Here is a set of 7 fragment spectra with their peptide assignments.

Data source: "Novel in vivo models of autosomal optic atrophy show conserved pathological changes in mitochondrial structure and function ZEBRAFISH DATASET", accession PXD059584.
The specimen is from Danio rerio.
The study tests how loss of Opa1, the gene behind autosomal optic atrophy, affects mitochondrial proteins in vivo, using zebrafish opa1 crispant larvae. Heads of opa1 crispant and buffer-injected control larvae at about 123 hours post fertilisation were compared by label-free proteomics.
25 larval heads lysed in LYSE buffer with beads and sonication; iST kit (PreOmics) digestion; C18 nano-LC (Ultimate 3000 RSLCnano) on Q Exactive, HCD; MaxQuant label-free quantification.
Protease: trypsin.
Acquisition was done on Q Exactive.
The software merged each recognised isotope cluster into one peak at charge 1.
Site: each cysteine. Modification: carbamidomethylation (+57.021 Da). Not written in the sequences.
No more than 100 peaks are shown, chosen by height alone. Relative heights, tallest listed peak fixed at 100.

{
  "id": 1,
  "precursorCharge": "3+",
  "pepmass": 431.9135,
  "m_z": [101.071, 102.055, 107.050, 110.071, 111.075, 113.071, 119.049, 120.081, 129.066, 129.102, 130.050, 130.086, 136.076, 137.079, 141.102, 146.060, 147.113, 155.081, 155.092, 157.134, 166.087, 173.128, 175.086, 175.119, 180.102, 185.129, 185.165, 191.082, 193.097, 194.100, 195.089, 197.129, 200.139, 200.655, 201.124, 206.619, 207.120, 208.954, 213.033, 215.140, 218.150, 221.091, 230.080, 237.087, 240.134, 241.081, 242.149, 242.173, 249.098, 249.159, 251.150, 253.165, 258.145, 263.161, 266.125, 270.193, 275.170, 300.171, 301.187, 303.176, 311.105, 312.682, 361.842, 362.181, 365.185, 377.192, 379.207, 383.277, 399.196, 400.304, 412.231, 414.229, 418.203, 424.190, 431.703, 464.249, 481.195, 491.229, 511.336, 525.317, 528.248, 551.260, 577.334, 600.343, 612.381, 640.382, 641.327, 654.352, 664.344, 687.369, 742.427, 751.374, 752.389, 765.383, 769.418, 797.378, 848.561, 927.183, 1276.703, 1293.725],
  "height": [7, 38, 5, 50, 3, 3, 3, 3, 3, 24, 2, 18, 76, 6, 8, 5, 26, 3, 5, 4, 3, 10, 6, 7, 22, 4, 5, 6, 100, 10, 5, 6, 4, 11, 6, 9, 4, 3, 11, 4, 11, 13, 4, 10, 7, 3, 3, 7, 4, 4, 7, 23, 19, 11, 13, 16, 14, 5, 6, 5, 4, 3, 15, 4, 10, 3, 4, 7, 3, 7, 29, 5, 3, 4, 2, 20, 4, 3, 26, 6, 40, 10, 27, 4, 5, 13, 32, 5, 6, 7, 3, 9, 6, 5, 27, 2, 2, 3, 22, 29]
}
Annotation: 110.07 imm. H, 102.06 imm. E, 412.23 y3, 1293.73 precursor, 769.42 b6, 147.11 y1, 511.34 b4, 129.10 y1-H2O, 253.17 b2-NH3, 258.15 y2-NH3, 130.09 y1-NH3, 270.19 b2, 275.17 y2, 640.38 b5, 263.16 y4++, 206.62 y3++, 383.28 b3, 101.07 imm. Q, 525.32 y4, 752.39 b6-NH3, 654.35 y5, 765.38 y6-H2O, 612.38 a5, 207.12 y3++ isotope, 379.21 int(IHQ), 111.08 imm. H isotope
Best candidate: LRLQEEIHQK 99%
Monoisotopic mass: 1292.7201 Da; Error: -1.1 ppm; Cleavages seen: 8 of 9; Protein: Desmin (desma, F1R8W3); Residues whose order the peaks leave open: L1-R2

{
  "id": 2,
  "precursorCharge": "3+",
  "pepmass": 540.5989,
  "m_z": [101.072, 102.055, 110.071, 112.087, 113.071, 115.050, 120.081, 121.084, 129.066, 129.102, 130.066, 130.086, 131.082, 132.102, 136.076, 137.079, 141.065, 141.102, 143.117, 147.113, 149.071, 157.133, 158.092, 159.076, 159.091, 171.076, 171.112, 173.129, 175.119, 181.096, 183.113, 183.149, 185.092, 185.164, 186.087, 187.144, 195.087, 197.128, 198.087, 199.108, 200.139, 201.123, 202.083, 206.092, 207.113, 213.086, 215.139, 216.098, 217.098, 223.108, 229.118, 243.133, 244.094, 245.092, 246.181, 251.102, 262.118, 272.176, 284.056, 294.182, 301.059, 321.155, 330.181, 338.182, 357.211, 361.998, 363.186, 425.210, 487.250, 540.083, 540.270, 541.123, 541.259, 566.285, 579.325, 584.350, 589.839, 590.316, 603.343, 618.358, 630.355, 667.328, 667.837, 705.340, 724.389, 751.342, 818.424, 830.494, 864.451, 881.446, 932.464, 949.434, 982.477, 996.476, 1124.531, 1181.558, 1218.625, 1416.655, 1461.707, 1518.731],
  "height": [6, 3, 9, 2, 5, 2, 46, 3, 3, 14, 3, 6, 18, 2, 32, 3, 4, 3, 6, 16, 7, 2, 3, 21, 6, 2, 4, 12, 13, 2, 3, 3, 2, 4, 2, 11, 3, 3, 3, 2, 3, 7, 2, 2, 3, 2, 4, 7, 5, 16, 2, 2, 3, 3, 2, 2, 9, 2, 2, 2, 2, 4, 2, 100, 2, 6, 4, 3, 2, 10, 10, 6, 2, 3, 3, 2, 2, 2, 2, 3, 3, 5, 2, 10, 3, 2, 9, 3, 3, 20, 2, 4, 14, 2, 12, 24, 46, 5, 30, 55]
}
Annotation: 338.18 y2, 1518.73 y13, 1218.63 y9, 136.08 imm. Y, 1461.71 y12, 159.08 b2, 131.08 a2, 175.12 y1, 201.12 int(DI-CO), 216.10 b3, 101.07 int(GA-CO), 667.33 y10++, 949.43 y7, 141.07 b2-H2O, 321.16 y2-NH3, 129.07 int(GA), 566.29 y4, 244.09 int(GAD), 158.09 y1-NH3, 137.08 imm. Y isotope, 198.09 b3-H2O, 115.05 int(GG), 112.09 imm. R-NH3, 229.12 int(DI), 186.09 int(GGA)
Best candidate: TGGADIRGYYLDYR 99%
Monoisotopic mass: 1618.7740 Da; Error: +0.6 ppm; Cleavages seen: 9 of 13; Protein: Myomesin 1A (skelemin) (myom1a, A0A8M1NUG4); Residues whose order the peaks leave open: I6-R7, G8-Y10, L11-D12

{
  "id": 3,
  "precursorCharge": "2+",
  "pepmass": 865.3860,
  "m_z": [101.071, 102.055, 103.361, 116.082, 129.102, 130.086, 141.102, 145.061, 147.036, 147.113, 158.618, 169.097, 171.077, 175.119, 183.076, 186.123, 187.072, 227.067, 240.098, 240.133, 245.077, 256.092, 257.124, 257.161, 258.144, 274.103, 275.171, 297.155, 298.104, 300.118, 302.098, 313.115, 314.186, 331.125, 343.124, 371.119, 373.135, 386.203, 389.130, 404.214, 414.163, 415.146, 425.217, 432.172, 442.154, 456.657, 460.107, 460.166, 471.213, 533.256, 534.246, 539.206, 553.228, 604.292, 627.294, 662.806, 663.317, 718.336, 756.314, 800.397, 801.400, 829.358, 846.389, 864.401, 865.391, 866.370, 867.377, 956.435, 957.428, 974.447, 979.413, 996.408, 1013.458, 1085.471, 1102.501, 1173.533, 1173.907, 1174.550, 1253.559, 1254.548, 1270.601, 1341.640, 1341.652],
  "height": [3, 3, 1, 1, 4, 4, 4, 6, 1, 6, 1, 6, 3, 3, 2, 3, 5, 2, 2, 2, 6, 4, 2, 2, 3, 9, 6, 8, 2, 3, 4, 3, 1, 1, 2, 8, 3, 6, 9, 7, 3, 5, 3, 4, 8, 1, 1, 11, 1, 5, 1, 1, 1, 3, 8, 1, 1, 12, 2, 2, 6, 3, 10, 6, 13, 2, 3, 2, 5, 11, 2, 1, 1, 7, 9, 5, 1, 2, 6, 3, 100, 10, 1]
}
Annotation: 1270.60 y11, 718.34 y6, 460.17 b5, 974.45 y8, 1341.64 y12, 846.39 y7, 274.10 b3, 389.13 b4, 1102.50 y9, 297.16 int(PAQ), 371.12 b4-H2O, 442.15 b5-H2O, 627.29 y11-NH3++, 404.21 y3, 245.08 int(ED), 386.20 y3-H2O, 145.06 b2, 169.10 int(AP), 147.11 y1, 275.17 y2, 187.07 int(GE), 957.43 y8-NH3, 533.26 y4, 302.10 int(GED), 129.10 y1-H2O, 141.10 int(AP-CO), 130.09 y1-NH3, 432.17 a5, 256.09 b3-H2O, 258.14 y2-NH3, 604.29 y5, 425.22 int(PAQQ), 101.07 imm. Q, 373.14 int(GEDA), 829.36 y7-NH3, 102.06 imm. E, 257.12 int(QQ), 956.44 y8-H2O, 257.16 y2-H2O, 756.31 b8, 240.13 int(APA), 227.07 int(ED-H2O), 662.81 y12-NH3++, 539.21 b6-H2O
Best candidate: SGEDAPAQQQNAEEQK 99%
Monoisotopic mass: 1728.7551 Da; Error: +1.4 ppm; Cleavages seen: 13 of 15; Protein: Synaptic vesicle membrane protein VAT-1 homolog (vat1, Q8JFV8); Residues whose order the peaks leave open: S1-G2, P6-A7

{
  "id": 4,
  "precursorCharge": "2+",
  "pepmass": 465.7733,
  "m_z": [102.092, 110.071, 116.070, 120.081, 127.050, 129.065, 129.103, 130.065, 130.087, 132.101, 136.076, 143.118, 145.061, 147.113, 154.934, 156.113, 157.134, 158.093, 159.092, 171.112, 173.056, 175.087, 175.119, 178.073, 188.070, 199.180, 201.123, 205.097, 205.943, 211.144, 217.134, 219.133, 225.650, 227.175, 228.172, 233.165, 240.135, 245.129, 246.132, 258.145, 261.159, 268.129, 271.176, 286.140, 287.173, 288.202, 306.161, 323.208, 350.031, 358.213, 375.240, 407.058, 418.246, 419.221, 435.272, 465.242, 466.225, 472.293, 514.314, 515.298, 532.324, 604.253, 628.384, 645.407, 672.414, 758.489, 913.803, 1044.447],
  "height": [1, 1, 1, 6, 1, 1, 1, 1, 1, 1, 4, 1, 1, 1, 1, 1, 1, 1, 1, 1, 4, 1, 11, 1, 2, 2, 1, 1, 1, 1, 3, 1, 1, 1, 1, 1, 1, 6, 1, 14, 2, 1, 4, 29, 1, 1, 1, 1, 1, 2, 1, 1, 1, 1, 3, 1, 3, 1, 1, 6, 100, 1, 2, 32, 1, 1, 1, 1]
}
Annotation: 532.32 y4, 645.41 y5, 286.14 b3, 258.15 a3, 175.12 y1, 515.30 y4-NH3, 245.13 int(PF), 120.08 imm. F, 173.06 b2, 271.18 y2-NH3, 217.13 int(PF-CO), 435.27 y3, 358.21 int(IPF), 199.18 int(II-CO), 628.38 y5-NH3, 261.16 int(FL), 145.06 a2, 288.20 y2, 233.17 int(FL-CO), 418.25 y3-NH3, 158.09 y1-NH3, 143.12 int(GI-CO), 323.21 y5++, 758.49 y6, 211.14 int(IP), 171.11 int(GI), 514.31 y4-H2O, 227.18 int(II), 268.13 b3-H2O, 246.13 int(PF) isotope
Best candidate: DGIIPFLR 99%
Monoisotopic mass: 929.5335 Da; Error: -1.5 ppm; Cleavages seen: 6 of 7; Protein: Solute carrier family 12 member 5b isoform X1 (slc12a5b, A0A8M3B534); Residues whose order the peaks leave open: D1-G2

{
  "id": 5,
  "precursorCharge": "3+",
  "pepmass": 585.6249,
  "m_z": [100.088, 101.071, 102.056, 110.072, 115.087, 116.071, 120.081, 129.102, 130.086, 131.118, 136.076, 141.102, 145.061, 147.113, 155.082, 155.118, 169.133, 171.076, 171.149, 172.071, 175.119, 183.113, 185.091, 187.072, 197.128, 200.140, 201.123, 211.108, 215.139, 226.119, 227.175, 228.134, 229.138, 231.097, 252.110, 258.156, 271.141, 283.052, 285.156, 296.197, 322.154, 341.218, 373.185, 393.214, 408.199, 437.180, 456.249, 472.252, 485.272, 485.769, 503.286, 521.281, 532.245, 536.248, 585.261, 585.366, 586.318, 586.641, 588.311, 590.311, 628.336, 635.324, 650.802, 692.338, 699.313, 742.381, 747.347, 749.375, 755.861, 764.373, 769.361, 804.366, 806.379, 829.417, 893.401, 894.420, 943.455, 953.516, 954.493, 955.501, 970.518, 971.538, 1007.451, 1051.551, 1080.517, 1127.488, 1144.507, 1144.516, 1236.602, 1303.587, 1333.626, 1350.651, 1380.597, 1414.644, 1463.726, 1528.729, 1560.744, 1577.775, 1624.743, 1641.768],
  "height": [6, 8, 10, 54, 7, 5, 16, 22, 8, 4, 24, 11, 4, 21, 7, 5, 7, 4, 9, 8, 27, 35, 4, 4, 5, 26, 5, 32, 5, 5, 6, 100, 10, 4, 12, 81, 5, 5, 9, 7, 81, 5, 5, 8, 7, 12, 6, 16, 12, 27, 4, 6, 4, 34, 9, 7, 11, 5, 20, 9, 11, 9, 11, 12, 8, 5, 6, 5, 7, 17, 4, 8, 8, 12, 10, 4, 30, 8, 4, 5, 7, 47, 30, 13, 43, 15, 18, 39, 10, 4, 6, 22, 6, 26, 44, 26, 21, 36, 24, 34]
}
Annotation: 228.13 b2, 322.15 y2, 258.16 y2-CH4SO, 110.07 imm. H, 1463.73 y14-CH4SO, 1080.52 y10-CH4SO, 1144.52 y10, 1577.78 y15-CH4SO, 1641.77 y15, 536.25 y4, 211.11 b2-NH3, 1007.45 y9, 943.46 y9-CH4SO, 175.12 y1, 1414.64 y13, 200.14 a2, 1624.74 y15-NH3, 1350.65 y13-CH4SO, 764.37 y14++, 472.25 y4-CH4SO, 1127.49 y10-NH3, 692.34 y6, 437.18 y3, 252.11 int(HN), 829.42 y8-CH4SO, 650.80 y12++, 628.34 y6-CH4SO, 893.40 y8, 1236.60 y12-CH4SO, 229.14 b2 isotope, 635.32 y5, 285.16 int(LNG), 172.07 int(NG), 699.31 y13-NH3++, 806.38 y7, 755.86 y14-NH3++, 408.20 int(NGVH), 271.14 int(NGV), 341.22 b3, 742.38 y7-CH4SO, 373.19 y3-CH4SO
Best candidate: INLNGVHNSNGVVDM[+15.9949]R 99%
Monoisotopic mass: 1753.8530 Da; Error: -0.1 ppm; Cleavages seen: 14 of 15; Protein: Ubiquitin-conjugating enzyme E2 variant 1 (ube2v1, A0A8M1N817); Residues whose order the peaks leave open: G5-V6

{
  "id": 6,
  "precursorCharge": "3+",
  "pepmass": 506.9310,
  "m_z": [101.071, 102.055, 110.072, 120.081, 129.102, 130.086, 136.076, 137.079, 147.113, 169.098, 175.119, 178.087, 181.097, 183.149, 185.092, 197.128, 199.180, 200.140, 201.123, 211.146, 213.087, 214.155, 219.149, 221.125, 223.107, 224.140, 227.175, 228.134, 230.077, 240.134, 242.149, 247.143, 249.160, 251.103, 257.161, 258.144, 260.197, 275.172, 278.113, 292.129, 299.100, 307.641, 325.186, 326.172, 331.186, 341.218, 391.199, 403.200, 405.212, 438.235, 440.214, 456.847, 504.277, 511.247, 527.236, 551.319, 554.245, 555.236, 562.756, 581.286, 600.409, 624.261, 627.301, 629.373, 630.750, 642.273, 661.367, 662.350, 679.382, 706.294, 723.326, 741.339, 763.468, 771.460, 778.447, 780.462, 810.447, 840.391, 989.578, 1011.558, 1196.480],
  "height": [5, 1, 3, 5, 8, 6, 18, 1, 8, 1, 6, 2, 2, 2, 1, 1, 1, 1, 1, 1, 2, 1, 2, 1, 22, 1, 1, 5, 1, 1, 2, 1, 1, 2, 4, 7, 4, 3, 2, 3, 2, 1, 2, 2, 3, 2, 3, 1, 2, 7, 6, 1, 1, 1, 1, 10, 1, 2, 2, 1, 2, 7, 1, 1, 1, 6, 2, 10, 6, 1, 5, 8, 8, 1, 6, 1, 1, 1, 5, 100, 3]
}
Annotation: 136.08 imm. Y, 662.35 y5-NH3, 551.32 y4, 129.10 y1-H2O, 147.11 y1, 741.34 b7, 624.26 b6-H2O, 438.24 y3, 258.14 y2-NH3, 130.09 y1-NH3, 679.38 y5, 440.21 b4, 642.27 b6, 778.45 y6, 723.33 b7-H2O, 101.07 imm. Q, 257.16 y2-H2O, 275.17 y2, 325.19 int(PLN), 326.17 b3, 555.24 b5, 341.22 int(VQL), 213.09 b2, 405.21 int(QLY), 185.09 a2, 137.08 imm. Y isotope
Best candidate: DPLNDSVVQLYQK 99%
Monoisotopic mass: 1517.7726 Da; Error: -0.9 ppm; Cleavages seen: 11 of 12; Residues whose order the peaks leave open: D1-P2

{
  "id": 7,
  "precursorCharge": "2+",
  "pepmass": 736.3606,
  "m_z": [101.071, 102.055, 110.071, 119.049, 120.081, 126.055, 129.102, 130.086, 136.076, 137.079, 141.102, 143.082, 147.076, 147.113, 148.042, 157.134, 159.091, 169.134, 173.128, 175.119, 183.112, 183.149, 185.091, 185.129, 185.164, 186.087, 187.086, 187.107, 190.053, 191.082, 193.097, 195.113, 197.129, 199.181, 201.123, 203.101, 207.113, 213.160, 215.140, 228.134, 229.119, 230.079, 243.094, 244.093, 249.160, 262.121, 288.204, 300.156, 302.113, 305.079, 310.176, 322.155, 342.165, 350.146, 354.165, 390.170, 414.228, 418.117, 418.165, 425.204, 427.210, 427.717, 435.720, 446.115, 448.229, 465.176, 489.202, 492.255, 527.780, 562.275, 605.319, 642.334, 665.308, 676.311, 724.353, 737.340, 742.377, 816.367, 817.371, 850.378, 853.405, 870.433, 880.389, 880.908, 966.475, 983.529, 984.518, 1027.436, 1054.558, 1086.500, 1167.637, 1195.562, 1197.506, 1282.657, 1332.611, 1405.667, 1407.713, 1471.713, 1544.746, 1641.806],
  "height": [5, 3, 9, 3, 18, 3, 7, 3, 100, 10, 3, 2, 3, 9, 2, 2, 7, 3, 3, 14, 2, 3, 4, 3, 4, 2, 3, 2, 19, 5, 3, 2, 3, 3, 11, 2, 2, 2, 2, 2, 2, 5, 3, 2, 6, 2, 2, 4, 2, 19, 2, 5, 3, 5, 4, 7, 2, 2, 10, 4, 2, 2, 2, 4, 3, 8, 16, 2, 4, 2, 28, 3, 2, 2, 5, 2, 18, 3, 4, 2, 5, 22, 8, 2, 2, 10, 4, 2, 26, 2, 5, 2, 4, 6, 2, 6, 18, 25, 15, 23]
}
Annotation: 605.32 y4, 1054.56 y8, 1471.71 precursor, 870.43 y6, 305.08 b2, 190.05 b1, 120.08 imm. F, 742.38 y5, 489.20 b4, 175.12 y1, 418.17 b3, 983.53 y7, 110.07 imm. H, 390.17 a3, 159.09 imm. W, 1282.66 y10, 1167.64 y9, 853.41 y6-NH3, 101.07 imm. Q, 300.16 int(DIA), 425.20 b7-H2O++, 527.78 y8++, 354.17 b3-CH4SO, 492.26 y7++, 435.72 y6++, 850.38 b7-NH3, 966.48 y7-NH3, 427.21 y6-NH3++
Best candidate: [+42.0106]-M[+15.9949]DIAIQHPWFR 99%
Monoisotopic mass: 1470.7078 Da; Error: -0.8 ppm; Cleavages seen: 8 of 10; Protein: Alpha-crystallin A chain isoform X1 (cryaa, A0AC58J9L9); Residues whose order the peaks leave open: P8-F10